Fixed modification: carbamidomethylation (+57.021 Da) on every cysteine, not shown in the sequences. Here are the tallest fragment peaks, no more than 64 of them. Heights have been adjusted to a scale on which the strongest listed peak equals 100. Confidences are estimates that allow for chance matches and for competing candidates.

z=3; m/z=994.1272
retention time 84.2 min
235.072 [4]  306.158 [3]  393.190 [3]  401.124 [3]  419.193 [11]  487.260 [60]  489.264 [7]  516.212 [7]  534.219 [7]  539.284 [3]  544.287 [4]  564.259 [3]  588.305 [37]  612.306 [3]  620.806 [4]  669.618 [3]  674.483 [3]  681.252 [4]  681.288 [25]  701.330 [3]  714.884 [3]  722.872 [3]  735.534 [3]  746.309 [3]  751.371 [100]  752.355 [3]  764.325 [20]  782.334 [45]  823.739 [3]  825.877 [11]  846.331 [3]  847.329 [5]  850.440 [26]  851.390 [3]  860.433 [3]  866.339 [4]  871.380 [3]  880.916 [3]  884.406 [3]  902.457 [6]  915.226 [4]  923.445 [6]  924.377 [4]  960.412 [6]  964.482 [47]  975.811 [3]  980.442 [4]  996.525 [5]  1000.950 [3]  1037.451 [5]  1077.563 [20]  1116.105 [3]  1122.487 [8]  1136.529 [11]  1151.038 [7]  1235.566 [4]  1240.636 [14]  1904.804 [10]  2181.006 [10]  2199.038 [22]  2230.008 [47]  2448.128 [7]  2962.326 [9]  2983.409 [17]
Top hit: SM[+15.9949]ALDFTPTGVSEDCLYLNVYTPSQR
Assignment confidence: very strong, 99%
Modifications: oxidation on M2 | Molecular formula: C129H198N32O45S2 | Theoretical neutral mass: 2979.3630 Da | Error: -1.1 ppm | Matched intensity: 73% | Backbone bonds with an ion: 15 of 25 | Source protein: Carboxylic ester hydrolase (ces3, A0A6P6RBN3)
Fragment assignments:
y4	487.260
y5	588.305
y6	751.371
y7	850.440
y8	964.482
y9	1077.563
y9(2+)	539.284
y10	1240.636
y19	2199.038
b2	235.072
b4	419.193
b5	534.219
b6	681.288
b7	782.334
b9	980.442
b10	1037.451
b11	1136.529
b20	2230.008
y10-NH3(2+)	612.306
y19-H2O	2181.006
b5-H2O	516.212
b7-H2O	764.325

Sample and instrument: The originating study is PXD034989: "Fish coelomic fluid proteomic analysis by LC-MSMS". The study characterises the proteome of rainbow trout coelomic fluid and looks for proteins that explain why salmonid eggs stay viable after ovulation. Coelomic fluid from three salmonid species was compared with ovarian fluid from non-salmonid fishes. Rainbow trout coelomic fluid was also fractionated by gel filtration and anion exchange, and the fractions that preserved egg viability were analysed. Enzyme used for proteolysis: trypsin. The instrument was timsTOF Pro.